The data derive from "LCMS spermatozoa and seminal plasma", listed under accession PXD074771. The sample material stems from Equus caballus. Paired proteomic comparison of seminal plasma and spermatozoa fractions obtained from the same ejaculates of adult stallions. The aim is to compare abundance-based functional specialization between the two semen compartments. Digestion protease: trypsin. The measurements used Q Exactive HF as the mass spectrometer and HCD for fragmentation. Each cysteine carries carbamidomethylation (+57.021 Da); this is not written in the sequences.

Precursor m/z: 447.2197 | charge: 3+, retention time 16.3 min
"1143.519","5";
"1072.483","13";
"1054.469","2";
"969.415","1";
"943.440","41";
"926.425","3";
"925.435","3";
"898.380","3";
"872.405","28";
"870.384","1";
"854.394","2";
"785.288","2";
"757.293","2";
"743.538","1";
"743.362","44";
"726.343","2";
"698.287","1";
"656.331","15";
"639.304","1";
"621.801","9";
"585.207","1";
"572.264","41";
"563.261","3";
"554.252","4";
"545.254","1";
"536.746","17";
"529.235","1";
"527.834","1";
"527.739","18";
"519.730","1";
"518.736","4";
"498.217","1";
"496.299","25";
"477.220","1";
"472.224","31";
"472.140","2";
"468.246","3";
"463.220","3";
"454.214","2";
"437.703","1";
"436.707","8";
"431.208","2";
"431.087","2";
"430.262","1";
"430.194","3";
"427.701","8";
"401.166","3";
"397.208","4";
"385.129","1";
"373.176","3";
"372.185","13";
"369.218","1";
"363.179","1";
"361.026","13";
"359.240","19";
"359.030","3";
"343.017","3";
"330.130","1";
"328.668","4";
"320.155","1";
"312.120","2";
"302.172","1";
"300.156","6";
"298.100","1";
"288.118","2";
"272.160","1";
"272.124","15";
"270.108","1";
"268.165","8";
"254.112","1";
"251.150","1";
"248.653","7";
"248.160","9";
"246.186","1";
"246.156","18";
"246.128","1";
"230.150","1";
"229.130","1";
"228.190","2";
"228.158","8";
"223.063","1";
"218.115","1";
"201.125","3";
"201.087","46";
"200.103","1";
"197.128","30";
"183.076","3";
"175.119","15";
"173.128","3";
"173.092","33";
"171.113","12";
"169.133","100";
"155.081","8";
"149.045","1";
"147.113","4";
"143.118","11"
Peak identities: 175.119 -> y1 +R, 246.156 -> y2 +A, 359.240 -> y3 +L, 496.299 -> y4 +H, 248.653 -> y4²⁺, 656.331 -> y5 +C, 328.668 -> y5²⁺, 743.362 -> y6 +S, 372.185 -> y6²⁺, 872.405 -> y7 +E, 436.707 -> y7²⁺, 943.440 -> y8 +A, 472.224 -> y8²⁺, 1072.483 -> y9 +E, 536.746 -> y9²⁺, 1143.519 -> y10 +A, 572.264 -> y10²⁺, 621.801 -> y11²⁺ +V, 197.128 -> b2 +PV, 268.165 -> b3 +A, 397.208 -> b4 +E, 468.246 -> b5 +A, 229.130 -> y2-NH3, 639.304 -> y5-NH3, 320.155 -> y5-NH3²⁺, 363.179 -> y6-H2O²⁺, 854.394 -> y7-H2O, 427.701 -> y7-H2O²⁺, 925.435 -> y8-H2O, 463.220 -> y8-H2O²⁺, 1054.469 -> y9-H2O, 527.739 -> y9-H2O²⁺, 563.261 -> y10-H2O²⁺, 169.133 -> a2, 143.118 -> int. VA-CO, 171.113 -> int. VA, 173.092 -> int. AE-CO, 183.076 -> int. AE-H2O, 201.087 -> int. AE, 251.150 -> int. HL, 254.112 -> int. AEA-H2O, 270.108 -> int. AES-H2O, 272.124 -> int. AEA, 288.118 -> int. AES, 300.156 -> int. VAE, 312.120 -> int. EAE-H2O, 330.130 -> int. EAE, 385.129 -> int. SCH, 401.166 -> int. AEAE
Leading candidate: PVAEAESCHLAR
Confidence in the match: almost certain
Alternative assignments: nothing close
Modified residues: only the fixed ones
Elemental formula: C55H90N18O19S
Calculated monoisotopic mass: 1338.6350 Da
Error: +1.7 ppm
Cleavages seen: 11 of 11
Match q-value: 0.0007
Protein: Lactotransferrin (LTF, O77811)
Protein positions: 586-597
Taxon: Equus caballus
Neutral mass: 1338.637 Da
Residues whose order the peaks leave open: none